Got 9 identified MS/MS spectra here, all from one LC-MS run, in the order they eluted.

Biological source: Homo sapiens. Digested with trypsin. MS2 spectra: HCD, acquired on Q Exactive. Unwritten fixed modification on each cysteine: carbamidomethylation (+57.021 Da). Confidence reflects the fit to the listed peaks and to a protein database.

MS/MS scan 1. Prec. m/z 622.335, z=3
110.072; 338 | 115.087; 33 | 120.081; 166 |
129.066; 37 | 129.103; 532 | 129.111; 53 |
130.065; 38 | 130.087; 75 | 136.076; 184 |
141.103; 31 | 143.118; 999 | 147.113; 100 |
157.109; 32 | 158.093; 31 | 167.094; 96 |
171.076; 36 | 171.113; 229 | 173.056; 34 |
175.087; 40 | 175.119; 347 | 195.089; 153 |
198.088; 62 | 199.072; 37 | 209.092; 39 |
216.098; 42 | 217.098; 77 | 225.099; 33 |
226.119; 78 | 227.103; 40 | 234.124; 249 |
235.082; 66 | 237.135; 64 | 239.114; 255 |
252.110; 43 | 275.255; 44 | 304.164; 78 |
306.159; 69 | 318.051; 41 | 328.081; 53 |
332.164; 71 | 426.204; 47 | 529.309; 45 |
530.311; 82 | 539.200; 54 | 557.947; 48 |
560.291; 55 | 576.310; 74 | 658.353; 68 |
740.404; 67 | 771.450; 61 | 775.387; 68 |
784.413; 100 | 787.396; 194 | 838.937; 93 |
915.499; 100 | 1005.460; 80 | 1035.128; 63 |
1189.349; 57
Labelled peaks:
110.072	imm. H
129.103	y1-H2O
130.087	y1-NH3
143.118	a2
147.113	y1
171.113	b2
529.309	y4
576.310	y9(2+)
658.353	y5
740.404	y12(2+)
787.396	y6
838.937	y14-H2O(2+)
915.499	y7
Likeliest peptide: AVQSTINHVKEERPEK (secure, 99%)
Measured neutral mass: 1863.983 Da
Residues the ladder does not order: A1-V2, Q3-S4, T5-N7, H8-V9, R13-E15

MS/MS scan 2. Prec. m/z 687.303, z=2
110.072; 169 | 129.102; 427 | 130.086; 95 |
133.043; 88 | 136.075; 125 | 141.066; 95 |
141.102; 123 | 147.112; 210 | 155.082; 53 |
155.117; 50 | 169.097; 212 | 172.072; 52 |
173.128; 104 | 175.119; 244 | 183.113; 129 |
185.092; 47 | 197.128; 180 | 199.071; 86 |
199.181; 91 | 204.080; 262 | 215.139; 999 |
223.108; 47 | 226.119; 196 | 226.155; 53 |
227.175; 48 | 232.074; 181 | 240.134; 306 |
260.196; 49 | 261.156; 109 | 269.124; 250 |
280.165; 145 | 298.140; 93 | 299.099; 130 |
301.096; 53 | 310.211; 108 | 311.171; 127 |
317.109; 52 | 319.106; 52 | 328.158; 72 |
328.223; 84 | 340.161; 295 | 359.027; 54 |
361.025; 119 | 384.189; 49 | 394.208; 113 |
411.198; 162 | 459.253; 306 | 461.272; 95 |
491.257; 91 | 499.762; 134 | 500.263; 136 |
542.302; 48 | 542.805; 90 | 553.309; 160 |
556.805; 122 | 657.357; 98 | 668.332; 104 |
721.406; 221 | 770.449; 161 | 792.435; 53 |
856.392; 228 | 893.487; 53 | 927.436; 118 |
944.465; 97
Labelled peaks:
133.043	a1
136.075	imm. Y
175.119	y1
204.080	a2
232.074	b2
301.096	b3-H2O
319.106	b3
668.332	y6
856.392	y8
927.436	y9
Likeliest peptide: CASQAGMTAYGTR (secure, 99%)
Measured neutral mass: 1372.591 Da
Residues the ladder does not order: C1-A2, G6-M7, T8-T12

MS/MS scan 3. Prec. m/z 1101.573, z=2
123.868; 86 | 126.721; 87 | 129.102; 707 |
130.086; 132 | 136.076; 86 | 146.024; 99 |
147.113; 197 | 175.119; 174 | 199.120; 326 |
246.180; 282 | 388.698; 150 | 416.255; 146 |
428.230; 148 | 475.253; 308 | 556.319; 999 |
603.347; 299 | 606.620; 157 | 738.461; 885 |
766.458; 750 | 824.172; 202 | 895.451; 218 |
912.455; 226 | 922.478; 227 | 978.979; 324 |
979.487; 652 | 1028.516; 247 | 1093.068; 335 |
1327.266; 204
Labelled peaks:
129.102	y1-H2O
130.086	y1-NH3
136.076	imm. Y
147.113	y1
246.180	y2
428.230	b4
475.253	y4
556.319	b5
603.347	y5
738.461	a7
766.458	b7
895.451	y7
912.455	b16-H2O(2+)
922.478	y16-H2O(2+)
978.979	b17(2+)
979.487	b17(2+) 13C
1028.516	b18(2+)
1093.068	precursor-NH3(2+)
Likeliest peptide: RSPSKPLPEVTDEYKNDVK (probable, 90%)
Measured neutral mass: 2201.131 Da
Residues the ladder does not order: R1-S4, P6-L7, P8-D12, E13-Y14, N16-D17

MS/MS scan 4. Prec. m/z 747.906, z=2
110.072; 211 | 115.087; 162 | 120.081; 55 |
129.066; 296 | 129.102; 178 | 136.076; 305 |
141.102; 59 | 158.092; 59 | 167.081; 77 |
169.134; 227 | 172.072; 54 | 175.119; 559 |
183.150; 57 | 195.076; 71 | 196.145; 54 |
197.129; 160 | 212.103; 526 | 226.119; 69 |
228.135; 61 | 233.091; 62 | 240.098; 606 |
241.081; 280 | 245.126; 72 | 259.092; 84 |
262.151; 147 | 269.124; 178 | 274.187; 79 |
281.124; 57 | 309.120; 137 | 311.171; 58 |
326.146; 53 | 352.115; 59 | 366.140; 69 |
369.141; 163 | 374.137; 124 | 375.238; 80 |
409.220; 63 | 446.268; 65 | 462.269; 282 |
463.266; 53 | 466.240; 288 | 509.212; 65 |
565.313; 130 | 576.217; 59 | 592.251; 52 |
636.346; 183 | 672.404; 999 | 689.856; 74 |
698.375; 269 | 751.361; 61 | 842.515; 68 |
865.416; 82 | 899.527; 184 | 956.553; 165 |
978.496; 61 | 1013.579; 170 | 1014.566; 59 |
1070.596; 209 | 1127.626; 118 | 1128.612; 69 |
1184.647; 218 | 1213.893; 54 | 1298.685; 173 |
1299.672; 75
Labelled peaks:
158.092	y1-NH3
169.134	a2
172.072	int NG
175.119	y1
197.129	b2
212.103	int PN
228.135	int GGL
269.124	int PNG
274.187	y2
311.171	b3
326.146	int PNGG
375.238	y3
462.269	y4
672.404	y6
689.856	y16-NH3(2+)
698.375	y16(2+)
842.515	y8
899.527	y9
956.553	y10
1013.579	y11
1070.596	y12
1127.626	y13
1184.647	y14
1298.685	y15
Likeliest peptide: VPNGGGGGGGLPISTVR (secure, 99%)
Measured neutral mass: 1493.797 Da
Residues the ladder does not order: G10-L11, P12-I13

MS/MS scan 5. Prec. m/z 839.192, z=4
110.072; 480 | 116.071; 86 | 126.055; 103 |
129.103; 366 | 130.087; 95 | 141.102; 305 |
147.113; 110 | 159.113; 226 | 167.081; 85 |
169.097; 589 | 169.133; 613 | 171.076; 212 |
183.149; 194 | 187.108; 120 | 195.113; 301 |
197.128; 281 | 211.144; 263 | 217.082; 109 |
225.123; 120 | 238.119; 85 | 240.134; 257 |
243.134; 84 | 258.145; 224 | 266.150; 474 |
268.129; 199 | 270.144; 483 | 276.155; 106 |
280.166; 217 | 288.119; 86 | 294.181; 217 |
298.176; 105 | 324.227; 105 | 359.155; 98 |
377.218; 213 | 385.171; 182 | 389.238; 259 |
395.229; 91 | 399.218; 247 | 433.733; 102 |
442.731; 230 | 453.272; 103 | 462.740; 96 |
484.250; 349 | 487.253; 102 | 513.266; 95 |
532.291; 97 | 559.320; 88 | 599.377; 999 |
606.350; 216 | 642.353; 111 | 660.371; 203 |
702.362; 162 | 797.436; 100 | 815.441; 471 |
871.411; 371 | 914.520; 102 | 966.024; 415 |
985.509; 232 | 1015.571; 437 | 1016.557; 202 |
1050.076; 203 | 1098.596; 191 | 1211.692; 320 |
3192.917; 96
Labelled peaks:
110.072	imm. H
129.103	y1-H2O
130.087	y1-NH3
147.113	y1
159.113	a2
169.097	b2-H2O
169.133	int PV-CO
183.149	int PL-CO
187.108	b2
195.113	int PP
197.128	int PV
211.144	int PL
217.082	int SE
225.123	int LE-H2O
240.134	int AAP
243.134	int LE
258.145	y2-H2O
266.150	int APP
270.144	b3-H2O
276.155	y2
280.166	int PVT-H2O
288.119	int SAE
294.181	int PPV
298.176	int PVT
324.227	int PLL
359.155	int SEAA
385.171	int PSAE
389.238	y3
395.229	int PPVT
399.218	y7-H2O(2+)
453.272	int EPLL
513.266	int PSAEK
532.291	int PPVTH
599.377	y5
606.350	y11(2+)
797.436	y7-H2O
815.441	y7
914.520	y8
966.024	y18(2+)
1015.571	y9
1050.076	y20(2+)
1098.596	y21(2+)
1211.692	y11
Likeliest peptide: VSTPSAEKSEAAPPAPPVTHSTPVTVSEPLLEK (probable, 90%)
Measured neutral mass: 3352.739 Da
Residues the ladder does not order: V1-S2, T3-A12, P14-A15, P16-T22, P23-V24, S27-E28, P29-L30

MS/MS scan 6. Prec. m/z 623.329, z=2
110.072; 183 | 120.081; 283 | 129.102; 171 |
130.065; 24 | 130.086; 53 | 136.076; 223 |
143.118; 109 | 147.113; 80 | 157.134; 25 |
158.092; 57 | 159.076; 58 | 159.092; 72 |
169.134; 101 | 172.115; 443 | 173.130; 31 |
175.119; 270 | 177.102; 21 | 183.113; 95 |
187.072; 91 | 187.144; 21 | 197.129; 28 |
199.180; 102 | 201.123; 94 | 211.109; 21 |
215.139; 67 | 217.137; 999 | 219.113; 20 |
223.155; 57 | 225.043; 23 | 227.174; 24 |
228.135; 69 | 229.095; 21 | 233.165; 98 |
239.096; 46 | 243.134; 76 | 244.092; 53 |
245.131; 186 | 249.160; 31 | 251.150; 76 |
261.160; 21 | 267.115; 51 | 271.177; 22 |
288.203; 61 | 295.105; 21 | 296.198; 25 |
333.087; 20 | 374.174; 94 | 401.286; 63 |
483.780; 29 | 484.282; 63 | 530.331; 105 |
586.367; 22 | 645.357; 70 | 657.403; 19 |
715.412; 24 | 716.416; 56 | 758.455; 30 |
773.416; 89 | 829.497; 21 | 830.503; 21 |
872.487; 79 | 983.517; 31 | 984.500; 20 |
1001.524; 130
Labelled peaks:
158.092	y1-NH3
175.119	y1
199.180	int LL-CO
215.139	int IE-CO
217.137	a2
227.174	int LL
228.135	int VQ
243.134	int IE
244.092	int QD
245.131	b2
271.177	y2-NH3
288.203	y2
374.174	b3
401.286	y3
530.331	y4
645.357	y5
773.416	y6
872.487	y7
983.517	y8-H2O
984.500	y8-NH3
1001.524	y8
Likeliest peptide: MIEVQDELLR (secure, 99%)
Measured neutral mass: 1244.643 Da
Residues the ladder does not order: M1-I2

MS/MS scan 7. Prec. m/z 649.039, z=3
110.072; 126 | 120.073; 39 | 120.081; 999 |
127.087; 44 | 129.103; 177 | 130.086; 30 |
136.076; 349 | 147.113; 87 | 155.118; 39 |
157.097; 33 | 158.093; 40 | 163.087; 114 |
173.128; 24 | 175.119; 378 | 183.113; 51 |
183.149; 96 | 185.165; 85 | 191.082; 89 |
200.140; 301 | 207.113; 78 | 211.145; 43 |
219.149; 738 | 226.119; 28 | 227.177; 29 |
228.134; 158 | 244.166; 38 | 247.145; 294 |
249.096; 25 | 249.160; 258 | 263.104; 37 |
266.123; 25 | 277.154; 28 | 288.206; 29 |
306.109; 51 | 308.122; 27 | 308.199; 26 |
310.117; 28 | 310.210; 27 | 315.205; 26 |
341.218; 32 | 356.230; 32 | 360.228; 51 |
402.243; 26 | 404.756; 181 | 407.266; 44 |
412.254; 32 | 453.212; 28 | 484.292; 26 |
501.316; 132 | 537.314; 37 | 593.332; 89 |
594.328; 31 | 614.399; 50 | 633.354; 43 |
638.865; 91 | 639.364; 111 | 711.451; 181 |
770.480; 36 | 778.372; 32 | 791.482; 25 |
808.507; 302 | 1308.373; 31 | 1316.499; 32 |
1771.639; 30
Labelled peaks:
110.072	imm. H
120.081	imm. F
129.103	int VG-CO
157.097	int VG
158.093	y1-NH3
175.119	y1
183.149	int LP-CO
200.140	int LN-CO
211.145	int LP
219.149	a2
228.134	int LN
247.145	b2
266.123	int HQ
308.199	int LPP
310.117	int GDH
356.230	y6(2+)
360.228	b3
402.243	y3
404.756	y7(2+)
407.266	int PPLV
484.292	y4-NH3
501.316	y4
614.399	y5
711.451	y6
791.482	y7-NH3
808.507	y7
Likeliest peptide: FVLVGDHQQLPPLVLNR (secure, 98%)
Measured neutral mass: 1944.095 Da
Residues the ladder does not order: F1-V2, V4-L10, L15-N16

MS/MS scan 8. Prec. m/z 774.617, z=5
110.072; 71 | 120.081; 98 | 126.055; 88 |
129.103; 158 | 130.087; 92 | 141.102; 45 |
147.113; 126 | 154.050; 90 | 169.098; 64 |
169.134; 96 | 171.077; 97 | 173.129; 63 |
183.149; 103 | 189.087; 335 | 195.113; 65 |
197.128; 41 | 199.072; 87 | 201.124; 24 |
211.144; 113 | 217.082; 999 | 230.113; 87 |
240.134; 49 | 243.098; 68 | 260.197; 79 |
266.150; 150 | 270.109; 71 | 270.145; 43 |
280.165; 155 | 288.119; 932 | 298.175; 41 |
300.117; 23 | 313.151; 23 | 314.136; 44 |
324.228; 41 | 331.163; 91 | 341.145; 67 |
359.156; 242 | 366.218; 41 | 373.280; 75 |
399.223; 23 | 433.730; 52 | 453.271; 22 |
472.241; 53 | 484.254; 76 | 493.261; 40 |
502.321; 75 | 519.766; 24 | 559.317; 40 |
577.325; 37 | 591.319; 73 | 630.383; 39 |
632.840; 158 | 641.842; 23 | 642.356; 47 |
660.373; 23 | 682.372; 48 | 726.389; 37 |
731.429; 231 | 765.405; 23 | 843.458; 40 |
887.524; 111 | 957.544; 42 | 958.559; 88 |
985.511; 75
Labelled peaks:
110.072	imm. H
120.081	imm. F
129.103	y1-H2O
130.087	y1-NH3
141.102	int AP-CO
147.113	y1
169.098	int AP
169.134	int PV-CO
173.129	int VT-CO
183.149	int PL-CO
189.087	a2
195.113	int PP
197.128	int PV
199.072	b2-H2O
201.124	int VT
211.144	int PL
217.082	b2
230.113	int TQ
240.134	int AAP
260.197	y2
266.150	int APP
270.109	b3-H2O
280.165	int PVT-H2O
288.119	b3
298.175	int PVT
314.136	int SEP
324.228	int PLL
331.163	a4
341.145	b4-H2O
359.156	b4
366.218	y6(2+)
373.280	y3
399.223	int TPVT
453.271	int EPLL
472.241	int TQEL
502.321	y4
630.383	y5
731.429	y6
887.524	y8
957.544	y17(2+)
958.559	y9
Likeliest peptide: SEAAPPAPPVTHSTPVTVSEPLLEKDFLAGVTQELIK (probable, 90%)
Measured neutral mass: 3868.049 Da
Residues the ladder does not order: S1-E2, P5-E20, P21-L28, G30-V31

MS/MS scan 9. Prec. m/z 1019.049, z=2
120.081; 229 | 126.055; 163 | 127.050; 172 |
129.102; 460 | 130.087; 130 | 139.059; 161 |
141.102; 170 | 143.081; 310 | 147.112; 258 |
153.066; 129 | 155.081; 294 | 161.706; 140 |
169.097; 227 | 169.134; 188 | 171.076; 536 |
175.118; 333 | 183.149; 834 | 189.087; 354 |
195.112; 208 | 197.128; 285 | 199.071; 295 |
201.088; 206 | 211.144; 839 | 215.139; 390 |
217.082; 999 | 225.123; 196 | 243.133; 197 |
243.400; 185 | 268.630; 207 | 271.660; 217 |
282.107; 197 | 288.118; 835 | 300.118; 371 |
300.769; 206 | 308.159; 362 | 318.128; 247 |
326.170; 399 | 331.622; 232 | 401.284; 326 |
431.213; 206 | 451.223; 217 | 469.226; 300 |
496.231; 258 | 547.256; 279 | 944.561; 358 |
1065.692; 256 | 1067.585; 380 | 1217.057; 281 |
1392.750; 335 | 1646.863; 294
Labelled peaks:
120.081	imm. F
171.076	b2-H2O
175.118	y1
189.087	b2
300.118	b3-H2O
318.128	b3
326.170	int PLD
401.284	y3
431.213	b4
1067.585	y8
1392.750	y11
Likeliest peptide: TSELTLPLDFKEFDLLR (probable, 90%)
Measured neutral mass: 2036.083 Da
Residues the ladder does not order: T1-S2, T5-L6, P7-D9, F10-D14